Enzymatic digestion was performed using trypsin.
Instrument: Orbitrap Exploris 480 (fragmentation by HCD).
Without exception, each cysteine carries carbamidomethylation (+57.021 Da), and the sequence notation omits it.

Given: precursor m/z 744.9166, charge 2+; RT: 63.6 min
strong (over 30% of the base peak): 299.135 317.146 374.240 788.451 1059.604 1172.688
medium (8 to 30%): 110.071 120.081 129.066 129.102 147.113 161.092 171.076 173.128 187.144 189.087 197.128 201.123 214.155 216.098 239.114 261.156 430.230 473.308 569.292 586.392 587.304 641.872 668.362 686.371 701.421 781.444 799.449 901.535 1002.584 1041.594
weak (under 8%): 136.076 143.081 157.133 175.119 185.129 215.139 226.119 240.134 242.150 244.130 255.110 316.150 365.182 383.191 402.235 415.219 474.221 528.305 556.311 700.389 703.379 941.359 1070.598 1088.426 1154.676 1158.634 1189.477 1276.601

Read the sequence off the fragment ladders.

The 2+ precursor at m/z 744.9166 corresponds to a neutral mass of 1487.819 Da.

Reading the y ions from the C-terminus, with water plus a proton (19.018) as the start:
y1 147.113: +128.095 = K
y2 261.156: +114.043 = N
y3 374.240: +113.084 = L/I
y4 473.308: +99.068 = V
y5 586.392: +113.084 = L/I
y6 701.421: +115.029 = D
y7 788.451: +87.030 = S
y8 901.535: +113.084 = L/I
y9 1002.584: +101.049 = T
y10 1059.604: +57.020 = G
y11 1172.688: +113.084 = L/I
Gap between the last y ion and the whole peptide (MH+): 316.14 = a gap consistent with C(+57.02) + R

b ladder, read from the N-terminal end, beginning with a proton (1.007):
b2 189.087: +188.080 = a gap consistent with G + M, or S + T
b3 317.146: +128.059 = Q
b4 430.230: +113.084 = L/I

What the steps support is [gap 188.080]QLGTLSDLVLNK; they leave the rest open. Mass does not tell L from I, so L stands for either.

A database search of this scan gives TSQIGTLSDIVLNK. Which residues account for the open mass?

TS accounts for the 188.080 gap (calc. 188.080).
Its calculated mass is 1487.820 Da, and the precursor gives 1487.819.

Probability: 0.99
Ions assigned:
mz,ion
1059.604,y10
317.146,b3
374.240,y3
788.451,y7
1172.688,y11
299.135,b3-H2O
261.156,y2
473.308,y4
901.535,y8
129.102,y1-H2O
1002.584,y9
216.098,internal SQ
214.155,internal QI-CO
641.872,y12-H2O 2+
189.087,b2
147.113,y1
586.392,y5
187.144,internal TL-CO
1041.594,y10-H2O
201.123,internal LS
161.092,a2
171.076,b2-H2O
173.128,internal LS-CO
430.230,b4
701.421,y6
197.128,internal TL-H2O
415.219,internal SDIV
316.150,internal LSD
242.150,internal QI
244.130,y2-NH3
402.235,a4
1154.676,y11-H2O
215.139,internal TL